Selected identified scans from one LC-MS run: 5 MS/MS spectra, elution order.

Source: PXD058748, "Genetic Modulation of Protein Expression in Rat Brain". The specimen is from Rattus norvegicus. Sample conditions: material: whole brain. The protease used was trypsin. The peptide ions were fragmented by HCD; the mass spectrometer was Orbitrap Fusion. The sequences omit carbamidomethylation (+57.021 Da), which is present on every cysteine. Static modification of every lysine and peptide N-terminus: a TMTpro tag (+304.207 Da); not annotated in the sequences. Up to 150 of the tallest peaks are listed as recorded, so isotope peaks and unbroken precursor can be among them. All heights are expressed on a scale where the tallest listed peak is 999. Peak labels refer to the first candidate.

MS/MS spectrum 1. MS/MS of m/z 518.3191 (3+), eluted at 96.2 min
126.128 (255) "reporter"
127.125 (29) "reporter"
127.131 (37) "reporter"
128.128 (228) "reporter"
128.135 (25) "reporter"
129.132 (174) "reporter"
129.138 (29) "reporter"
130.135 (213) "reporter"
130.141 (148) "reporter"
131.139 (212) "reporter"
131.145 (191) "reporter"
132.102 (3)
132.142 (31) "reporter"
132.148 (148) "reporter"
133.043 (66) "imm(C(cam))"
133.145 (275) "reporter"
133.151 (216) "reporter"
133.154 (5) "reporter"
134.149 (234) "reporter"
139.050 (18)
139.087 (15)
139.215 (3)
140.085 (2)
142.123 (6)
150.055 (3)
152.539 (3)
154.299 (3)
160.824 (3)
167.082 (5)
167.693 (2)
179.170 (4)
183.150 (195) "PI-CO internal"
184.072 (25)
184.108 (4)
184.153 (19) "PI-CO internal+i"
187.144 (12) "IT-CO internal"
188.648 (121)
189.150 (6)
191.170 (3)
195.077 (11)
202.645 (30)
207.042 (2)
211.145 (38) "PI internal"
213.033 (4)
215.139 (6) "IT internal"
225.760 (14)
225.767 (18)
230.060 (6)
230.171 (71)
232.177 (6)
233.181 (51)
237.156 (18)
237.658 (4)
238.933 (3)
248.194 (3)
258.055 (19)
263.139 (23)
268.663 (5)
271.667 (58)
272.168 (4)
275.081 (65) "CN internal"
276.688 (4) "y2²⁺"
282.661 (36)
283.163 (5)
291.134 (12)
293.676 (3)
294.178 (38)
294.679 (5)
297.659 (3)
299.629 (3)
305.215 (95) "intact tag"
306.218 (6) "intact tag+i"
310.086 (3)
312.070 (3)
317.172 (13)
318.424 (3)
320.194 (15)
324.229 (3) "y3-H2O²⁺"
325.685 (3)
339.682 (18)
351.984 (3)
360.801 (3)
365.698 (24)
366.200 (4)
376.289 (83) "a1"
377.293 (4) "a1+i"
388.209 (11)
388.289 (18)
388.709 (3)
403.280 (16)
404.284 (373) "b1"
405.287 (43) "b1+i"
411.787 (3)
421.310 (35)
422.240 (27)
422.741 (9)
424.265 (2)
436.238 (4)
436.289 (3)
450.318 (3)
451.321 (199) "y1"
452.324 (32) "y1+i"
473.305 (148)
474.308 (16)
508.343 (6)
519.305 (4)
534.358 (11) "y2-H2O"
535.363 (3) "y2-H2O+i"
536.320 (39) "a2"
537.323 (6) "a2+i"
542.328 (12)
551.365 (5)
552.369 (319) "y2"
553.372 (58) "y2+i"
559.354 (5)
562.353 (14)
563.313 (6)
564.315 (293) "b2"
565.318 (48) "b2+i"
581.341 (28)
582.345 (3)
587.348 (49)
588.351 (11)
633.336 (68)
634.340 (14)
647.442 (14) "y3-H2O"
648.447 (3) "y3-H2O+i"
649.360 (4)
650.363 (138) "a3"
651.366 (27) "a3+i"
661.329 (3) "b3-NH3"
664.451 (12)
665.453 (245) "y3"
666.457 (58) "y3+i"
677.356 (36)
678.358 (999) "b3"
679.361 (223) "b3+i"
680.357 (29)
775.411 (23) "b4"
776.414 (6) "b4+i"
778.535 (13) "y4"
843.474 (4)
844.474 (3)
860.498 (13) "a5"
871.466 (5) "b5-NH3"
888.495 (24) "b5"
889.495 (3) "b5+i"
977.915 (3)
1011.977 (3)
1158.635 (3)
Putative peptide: VCNPIITK
Confidence: confident
Precursor mass error: +3.3 ppm | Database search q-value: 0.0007 | Order not fixed by the main ion series: none

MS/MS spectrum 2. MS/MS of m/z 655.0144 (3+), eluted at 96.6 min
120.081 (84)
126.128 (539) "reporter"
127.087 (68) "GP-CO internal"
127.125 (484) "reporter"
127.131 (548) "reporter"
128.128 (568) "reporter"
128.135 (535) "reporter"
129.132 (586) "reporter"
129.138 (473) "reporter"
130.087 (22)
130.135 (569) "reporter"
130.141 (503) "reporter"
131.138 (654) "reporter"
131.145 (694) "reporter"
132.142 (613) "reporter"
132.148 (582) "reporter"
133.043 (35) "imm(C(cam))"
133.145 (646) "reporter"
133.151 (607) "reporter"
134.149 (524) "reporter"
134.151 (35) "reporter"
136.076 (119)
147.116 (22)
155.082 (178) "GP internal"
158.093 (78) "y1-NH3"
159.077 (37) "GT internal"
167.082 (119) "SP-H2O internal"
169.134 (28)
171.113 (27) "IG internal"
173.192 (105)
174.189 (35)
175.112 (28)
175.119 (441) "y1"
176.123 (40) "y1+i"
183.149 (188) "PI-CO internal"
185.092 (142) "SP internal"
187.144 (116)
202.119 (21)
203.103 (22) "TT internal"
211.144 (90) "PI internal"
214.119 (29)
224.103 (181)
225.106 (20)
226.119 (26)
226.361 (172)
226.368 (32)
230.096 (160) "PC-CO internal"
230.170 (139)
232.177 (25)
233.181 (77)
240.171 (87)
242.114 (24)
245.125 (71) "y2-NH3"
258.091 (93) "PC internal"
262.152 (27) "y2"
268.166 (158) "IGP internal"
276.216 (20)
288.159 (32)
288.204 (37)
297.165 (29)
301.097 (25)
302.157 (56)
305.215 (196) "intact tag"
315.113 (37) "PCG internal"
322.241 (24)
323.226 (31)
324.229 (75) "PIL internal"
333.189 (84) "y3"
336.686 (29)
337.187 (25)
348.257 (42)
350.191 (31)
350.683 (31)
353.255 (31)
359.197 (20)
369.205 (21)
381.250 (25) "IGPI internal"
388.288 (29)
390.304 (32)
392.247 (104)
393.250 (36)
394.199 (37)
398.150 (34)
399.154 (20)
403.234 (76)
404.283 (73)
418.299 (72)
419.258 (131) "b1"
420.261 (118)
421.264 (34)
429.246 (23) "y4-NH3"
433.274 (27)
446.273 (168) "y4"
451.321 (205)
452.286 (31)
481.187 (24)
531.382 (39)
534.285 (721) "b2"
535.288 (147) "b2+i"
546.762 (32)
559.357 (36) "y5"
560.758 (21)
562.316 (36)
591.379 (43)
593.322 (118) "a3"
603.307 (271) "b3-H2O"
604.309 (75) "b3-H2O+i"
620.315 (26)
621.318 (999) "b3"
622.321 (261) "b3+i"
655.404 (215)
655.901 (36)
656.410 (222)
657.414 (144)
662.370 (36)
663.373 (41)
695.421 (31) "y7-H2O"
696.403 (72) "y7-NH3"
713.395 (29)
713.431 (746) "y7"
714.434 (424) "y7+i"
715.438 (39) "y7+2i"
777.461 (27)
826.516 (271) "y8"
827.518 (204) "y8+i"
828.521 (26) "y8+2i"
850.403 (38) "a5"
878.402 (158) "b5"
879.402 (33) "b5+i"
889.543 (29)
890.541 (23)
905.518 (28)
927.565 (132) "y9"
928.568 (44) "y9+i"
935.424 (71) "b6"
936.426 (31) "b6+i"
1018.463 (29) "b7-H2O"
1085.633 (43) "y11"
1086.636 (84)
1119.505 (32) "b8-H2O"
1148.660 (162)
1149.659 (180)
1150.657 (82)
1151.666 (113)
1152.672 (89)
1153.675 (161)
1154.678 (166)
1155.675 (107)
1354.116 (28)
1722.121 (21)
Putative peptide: NDSPCGTTIGPILASR
Confidence: confident
Precursor mass error: +2.5 ppm | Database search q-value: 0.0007 | Order not fixed by the main ion series: P4-C5, G10-P11

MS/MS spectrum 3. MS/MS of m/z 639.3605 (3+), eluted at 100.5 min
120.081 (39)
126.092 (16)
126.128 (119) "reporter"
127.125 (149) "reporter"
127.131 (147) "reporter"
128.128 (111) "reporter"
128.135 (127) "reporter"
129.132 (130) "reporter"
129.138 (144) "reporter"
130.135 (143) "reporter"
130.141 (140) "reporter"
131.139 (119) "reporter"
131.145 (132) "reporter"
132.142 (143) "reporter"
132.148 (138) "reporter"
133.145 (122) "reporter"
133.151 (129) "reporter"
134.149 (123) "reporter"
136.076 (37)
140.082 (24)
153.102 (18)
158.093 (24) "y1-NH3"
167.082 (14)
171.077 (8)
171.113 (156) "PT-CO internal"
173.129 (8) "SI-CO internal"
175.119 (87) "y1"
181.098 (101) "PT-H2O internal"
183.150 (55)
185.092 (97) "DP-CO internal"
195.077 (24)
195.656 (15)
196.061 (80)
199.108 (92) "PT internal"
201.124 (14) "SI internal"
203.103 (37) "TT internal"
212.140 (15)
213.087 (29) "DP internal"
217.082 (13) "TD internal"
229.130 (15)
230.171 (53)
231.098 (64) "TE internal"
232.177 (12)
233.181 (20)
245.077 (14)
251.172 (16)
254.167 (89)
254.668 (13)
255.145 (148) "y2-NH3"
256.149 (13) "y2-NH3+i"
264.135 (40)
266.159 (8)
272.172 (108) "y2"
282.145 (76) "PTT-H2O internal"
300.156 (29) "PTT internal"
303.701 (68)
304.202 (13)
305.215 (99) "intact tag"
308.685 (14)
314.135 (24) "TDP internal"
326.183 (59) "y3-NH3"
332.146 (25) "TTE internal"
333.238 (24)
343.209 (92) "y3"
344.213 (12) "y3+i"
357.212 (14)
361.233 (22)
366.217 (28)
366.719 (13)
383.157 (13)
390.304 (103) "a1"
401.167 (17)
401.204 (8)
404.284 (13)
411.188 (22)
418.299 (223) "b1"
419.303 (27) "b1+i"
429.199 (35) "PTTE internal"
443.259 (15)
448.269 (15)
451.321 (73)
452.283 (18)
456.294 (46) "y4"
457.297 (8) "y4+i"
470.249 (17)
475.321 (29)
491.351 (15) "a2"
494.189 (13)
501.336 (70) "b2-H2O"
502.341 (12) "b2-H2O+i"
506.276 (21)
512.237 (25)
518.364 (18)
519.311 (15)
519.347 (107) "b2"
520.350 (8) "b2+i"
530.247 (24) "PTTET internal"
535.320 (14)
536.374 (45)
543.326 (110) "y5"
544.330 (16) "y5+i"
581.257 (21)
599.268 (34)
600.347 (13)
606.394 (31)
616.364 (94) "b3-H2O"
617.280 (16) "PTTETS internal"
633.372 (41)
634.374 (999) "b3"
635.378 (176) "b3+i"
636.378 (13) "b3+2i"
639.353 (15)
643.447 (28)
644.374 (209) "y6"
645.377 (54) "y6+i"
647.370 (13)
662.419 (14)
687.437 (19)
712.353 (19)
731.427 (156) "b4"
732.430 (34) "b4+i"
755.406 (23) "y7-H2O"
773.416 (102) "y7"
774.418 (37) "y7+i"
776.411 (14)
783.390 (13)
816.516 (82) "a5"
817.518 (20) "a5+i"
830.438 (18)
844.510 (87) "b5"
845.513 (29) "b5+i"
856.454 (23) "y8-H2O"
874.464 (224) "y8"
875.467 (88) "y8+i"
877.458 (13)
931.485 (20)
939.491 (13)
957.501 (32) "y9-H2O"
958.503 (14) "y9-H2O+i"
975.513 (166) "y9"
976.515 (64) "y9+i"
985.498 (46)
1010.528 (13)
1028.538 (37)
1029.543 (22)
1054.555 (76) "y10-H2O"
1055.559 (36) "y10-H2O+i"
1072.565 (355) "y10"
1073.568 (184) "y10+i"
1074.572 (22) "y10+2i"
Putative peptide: LTDPIPTTETSIAPR
Confidence: confident
Precursor mass error: +0.5 ppm | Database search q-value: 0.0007 | Order not fixed by the main ion series: none

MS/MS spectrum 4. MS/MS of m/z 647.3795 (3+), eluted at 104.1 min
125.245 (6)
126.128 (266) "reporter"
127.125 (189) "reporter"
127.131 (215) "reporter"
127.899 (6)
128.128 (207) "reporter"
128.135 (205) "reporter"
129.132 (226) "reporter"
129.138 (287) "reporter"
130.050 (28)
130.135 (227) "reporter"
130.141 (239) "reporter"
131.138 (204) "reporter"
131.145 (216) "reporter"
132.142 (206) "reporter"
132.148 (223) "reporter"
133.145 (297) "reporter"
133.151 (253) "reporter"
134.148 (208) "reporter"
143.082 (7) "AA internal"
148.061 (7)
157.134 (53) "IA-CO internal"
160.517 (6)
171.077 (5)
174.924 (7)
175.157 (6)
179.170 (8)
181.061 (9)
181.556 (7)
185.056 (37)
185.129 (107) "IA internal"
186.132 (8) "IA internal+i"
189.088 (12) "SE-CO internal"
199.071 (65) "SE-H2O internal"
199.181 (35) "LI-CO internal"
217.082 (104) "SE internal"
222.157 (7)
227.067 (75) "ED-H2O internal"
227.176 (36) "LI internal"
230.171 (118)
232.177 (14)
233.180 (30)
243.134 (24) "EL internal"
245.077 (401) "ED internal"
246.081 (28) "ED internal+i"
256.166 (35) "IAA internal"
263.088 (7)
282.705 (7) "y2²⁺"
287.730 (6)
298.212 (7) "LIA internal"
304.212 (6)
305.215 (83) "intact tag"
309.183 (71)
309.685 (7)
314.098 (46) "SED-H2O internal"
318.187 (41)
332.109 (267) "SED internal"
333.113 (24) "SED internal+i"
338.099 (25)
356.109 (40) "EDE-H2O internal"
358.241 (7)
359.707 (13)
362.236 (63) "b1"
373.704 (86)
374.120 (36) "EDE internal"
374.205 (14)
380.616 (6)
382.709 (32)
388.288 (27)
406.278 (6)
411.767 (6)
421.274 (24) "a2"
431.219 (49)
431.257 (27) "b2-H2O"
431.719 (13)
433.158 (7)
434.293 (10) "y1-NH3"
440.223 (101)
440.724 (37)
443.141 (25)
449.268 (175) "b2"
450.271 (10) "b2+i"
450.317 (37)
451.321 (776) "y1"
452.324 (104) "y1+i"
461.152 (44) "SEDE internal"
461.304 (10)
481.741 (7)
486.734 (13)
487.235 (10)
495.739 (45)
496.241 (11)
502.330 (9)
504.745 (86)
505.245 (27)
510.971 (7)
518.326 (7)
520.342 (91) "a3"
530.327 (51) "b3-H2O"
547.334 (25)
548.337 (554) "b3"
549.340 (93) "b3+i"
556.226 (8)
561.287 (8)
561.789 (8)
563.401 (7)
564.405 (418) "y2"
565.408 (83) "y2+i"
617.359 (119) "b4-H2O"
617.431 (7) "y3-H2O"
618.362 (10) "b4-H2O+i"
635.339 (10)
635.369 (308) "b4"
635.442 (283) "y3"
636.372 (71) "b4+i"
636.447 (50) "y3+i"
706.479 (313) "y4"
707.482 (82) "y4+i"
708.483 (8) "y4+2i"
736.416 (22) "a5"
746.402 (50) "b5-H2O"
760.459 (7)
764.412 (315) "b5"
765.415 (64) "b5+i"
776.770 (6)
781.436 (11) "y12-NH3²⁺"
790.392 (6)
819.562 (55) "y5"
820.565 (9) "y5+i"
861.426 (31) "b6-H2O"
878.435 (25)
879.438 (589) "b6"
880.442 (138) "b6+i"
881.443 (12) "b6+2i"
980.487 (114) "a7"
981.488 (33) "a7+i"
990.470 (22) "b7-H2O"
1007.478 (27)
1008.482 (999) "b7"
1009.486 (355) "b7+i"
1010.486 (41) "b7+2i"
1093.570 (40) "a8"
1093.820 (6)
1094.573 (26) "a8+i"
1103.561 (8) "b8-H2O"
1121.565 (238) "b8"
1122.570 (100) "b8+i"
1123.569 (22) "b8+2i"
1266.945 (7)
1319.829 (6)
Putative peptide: GSVSEDELIAAIK
Confidence: confident
Precursor mass error: +2.2 ppm | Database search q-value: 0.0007 | Order not fixed by the main ion series: none

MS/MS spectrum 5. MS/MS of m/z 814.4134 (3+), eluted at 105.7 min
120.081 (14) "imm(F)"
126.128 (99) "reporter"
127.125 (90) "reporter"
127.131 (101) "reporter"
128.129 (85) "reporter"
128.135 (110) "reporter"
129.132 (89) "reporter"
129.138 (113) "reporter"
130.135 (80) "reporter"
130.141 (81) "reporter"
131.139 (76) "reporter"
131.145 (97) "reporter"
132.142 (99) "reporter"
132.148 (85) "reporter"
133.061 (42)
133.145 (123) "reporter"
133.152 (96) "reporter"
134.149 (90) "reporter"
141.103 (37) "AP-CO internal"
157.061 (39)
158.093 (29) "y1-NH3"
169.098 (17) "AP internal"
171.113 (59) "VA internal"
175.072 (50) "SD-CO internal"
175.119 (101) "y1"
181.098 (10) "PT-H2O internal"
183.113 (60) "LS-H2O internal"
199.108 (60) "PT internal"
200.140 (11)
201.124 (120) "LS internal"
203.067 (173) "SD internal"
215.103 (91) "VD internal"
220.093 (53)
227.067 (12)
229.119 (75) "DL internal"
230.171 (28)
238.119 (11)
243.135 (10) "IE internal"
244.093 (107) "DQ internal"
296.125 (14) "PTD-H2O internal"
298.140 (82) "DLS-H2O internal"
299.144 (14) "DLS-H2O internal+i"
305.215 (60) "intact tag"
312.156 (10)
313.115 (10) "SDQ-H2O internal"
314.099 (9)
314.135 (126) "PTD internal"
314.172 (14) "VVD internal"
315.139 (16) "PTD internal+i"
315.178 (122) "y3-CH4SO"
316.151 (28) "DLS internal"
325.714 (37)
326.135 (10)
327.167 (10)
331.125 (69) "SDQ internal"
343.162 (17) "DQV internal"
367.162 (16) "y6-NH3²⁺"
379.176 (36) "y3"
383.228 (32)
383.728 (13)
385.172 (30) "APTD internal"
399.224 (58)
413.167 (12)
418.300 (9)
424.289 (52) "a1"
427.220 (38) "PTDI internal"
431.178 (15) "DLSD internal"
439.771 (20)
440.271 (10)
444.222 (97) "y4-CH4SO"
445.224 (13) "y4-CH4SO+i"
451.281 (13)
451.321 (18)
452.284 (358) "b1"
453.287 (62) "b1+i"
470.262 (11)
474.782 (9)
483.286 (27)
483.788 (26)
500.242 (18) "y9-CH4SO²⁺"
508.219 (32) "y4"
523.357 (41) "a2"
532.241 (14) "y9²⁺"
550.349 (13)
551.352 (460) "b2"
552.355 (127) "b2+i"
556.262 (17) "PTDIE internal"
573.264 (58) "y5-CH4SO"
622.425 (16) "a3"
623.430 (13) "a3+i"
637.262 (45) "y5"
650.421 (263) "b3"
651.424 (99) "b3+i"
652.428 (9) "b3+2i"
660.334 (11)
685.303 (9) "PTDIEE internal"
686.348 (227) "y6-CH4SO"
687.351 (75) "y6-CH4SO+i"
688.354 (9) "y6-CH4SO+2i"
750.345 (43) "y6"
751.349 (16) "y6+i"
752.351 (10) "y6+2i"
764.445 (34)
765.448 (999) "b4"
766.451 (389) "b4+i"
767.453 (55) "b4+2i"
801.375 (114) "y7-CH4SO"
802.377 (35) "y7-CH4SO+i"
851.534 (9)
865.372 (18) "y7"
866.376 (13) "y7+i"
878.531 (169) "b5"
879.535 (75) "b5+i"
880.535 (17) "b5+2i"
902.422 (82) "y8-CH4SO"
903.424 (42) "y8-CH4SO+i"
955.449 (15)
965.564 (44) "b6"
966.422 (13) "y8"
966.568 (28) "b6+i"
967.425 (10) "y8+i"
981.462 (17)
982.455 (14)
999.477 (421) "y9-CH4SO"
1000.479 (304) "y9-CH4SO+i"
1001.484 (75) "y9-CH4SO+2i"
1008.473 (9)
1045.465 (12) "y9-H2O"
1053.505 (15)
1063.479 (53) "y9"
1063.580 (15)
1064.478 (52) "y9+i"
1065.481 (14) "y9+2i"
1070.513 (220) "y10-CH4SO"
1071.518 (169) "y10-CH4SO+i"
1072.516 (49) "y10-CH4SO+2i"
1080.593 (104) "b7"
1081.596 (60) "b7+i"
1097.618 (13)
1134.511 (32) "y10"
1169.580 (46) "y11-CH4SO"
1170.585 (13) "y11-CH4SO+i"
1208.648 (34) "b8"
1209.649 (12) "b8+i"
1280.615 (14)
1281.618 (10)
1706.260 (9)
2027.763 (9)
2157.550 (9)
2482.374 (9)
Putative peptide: FVVDLSDQVAPTDIEEGM[Oxidation]R
Confidence: confident
Precursor mass error: +2.8 ppm | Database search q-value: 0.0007 | Order not fixed by the main ion series: G17-M18